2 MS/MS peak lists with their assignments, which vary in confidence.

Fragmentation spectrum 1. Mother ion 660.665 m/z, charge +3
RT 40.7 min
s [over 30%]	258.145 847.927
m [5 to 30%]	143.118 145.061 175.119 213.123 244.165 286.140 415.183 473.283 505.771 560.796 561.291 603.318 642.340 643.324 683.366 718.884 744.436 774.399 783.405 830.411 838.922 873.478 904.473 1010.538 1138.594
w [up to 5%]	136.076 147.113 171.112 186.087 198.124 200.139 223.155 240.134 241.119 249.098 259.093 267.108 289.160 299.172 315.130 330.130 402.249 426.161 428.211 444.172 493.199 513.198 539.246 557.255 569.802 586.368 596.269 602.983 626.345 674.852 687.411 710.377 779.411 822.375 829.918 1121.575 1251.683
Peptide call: (cam)-DLEEANIQHEGTLANLR
Confidence: 0.80
Other candidates: D(cam)LEEANIQHEGTLANLR (prob. 0.05)
The doubt is over which residue is modified.
Peak identities (best match):
mz,ion
175.119,y1 +R
402.249,y3 +NL
473.283,y4 +A
586.368,y5 +L
687.411,y6 +T
744.436,y7 +G
873.478,y8 +E
1010.538,y9 +H
505.771,y9^2
1138.594,y10 +Q
569.802,y10^2
1251.683,y11 +I
626.345,y11^2
683.366,y12^2 +N
718.884,y13^2 +A
783.405,y14^2 +E
847.927,y15^2 +E
904.473,y16^2 +L
603.318,y16^3
286.140,b2 +(cam)-DL
415.183,b3 +E
1121.575,y10-NH3
560.796,y10-H2O^2
561.291,y10-NH3^2
674.852,y12-NH3^2
710.377,y13-NH3^2
774.399,y14-H2O^2
838.922,y15-H2O^2
145.061,a1
258.145,a2
186.087,int. AN
249.098,int. HE-H2O
259.093,int. EE
267.108,int. HE
299.172,int. ANI
315.130,int. EAN
330.130,int. EEA
428.211,int. EANI
444.172,int. EEAN

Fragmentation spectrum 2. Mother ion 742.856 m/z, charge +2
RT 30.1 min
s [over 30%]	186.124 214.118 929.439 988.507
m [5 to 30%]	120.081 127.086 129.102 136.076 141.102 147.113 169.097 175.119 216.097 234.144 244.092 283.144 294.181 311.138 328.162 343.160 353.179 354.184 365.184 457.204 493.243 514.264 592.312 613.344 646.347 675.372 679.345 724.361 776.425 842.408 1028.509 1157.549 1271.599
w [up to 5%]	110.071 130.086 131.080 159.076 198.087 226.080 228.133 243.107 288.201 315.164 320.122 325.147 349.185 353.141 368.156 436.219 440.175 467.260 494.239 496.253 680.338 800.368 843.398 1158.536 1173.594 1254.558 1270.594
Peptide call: NVNQ(deam)VSYSVGAMSK
Confidence: 0.99
Other candidates: none found
Peak identities:
mz,ion
147.113,y1 +K
234.144,y2 +S
365.184,y3 +M
436.219,y4 +A
493.243,y5 +G
592.312,y6 +V
679.345,y7 +S
842.408,y8 +Y
929.439,y9 +S
1028.509,y10 +V
1157.549,y11 +Q(deam)
1271.599,y12 +N
214.118,b2 +NV
328.162,b3 +N
457.204,b4 +Q(deam)
129.102,y1-H2O
130.086,y1-NH3
1254.558,y12-NH3
311.138,b3-NH3
440.175,b4-NH3
186.124,a2
216.097,int. NQ(deam)-CO
228.133,int. VGA
244.092,int. NQ(deam)
315.164,int. SVGA
343.160,int. VNQ(deam)
136.076,imm Y

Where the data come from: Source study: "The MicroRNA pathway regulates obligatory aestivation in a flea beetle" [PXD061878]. Sample from Psylliodes chrysocephalus. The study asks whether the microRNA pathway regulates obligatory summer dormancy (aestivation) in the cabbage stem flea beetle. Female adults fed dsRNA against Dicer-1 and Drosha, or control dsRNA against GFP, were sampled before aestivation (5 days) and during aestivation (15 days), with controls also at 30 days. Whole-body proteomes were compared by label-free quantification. Proteins were digested with trypsin. Instrument: Q Exactive, HCD.